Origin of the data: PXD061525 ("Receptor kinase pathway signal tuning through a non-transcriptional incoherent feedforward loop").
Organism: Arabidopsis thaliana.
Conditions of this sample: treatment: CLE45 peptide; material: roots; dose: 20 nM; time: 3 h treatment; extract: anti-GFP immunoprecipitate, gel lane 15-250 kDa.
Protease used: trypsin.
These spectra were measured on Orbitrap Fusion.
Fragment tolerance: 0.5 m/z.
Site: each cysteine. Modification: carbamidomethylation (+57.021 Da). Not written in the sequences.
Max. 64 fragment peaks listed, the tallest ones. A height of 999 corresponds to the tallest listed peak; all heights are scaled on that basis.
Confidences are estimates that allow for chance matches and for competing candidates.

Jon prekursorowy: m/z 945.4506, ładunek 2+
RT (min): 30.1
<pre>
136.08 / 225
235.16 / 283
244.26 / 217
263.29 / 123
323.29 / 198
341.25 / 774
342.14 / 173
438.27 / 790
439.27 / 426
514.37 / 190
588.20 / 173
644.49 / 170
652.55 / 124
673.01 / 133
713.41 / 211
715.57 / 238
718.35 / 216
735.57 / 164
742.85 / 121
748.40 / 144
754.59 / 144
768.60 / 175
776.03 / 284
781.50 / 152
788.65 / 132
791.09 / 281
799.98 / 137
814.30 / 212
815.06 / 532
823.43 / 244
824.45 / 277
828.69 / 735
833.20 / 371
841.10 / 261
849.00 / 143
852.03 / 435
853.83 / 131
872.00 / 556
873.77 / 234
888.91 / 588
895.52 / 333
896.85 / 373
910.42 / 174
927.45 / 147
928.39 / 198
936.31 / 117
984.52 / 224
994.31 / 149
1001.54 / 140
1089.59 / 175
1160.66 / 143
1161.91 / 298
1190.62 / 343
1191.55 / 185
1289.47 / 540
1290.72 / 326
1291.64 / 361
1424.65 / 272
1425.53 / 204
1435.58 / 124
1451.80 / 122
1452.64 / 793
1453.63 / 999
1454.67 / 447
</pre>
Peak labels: y2 +PK at 244.26 | y3 +P at 341.25 | y4 +P at 438.27 | y8 at 1001.54 | y14^2 at 814.30 | b10 at 1160.66 | b11 +E at 1289.47 | b12 +Y at 1452.64 | y3-18 at 323.29 | y6-17 at 713.41 | y8-17 at 984.52 | b12-17 at 1435.58 | a2 at 235.16 | a12 at 1424.65 | precursor-18^2 at 936.31 | imm Y at 136.08
Best hit: VYTSSTSYRDEYPPPK (99%)
Modified residues: none | Chemical formula: C85H124N20O29 | Explained intensity: 29% | Bonds covered: 7 of 15 | Precursor neutral mass: 1888.887 Da | Order not shown by the fragments: V1-Y2, T3-Y8, R9-D10, P15-K16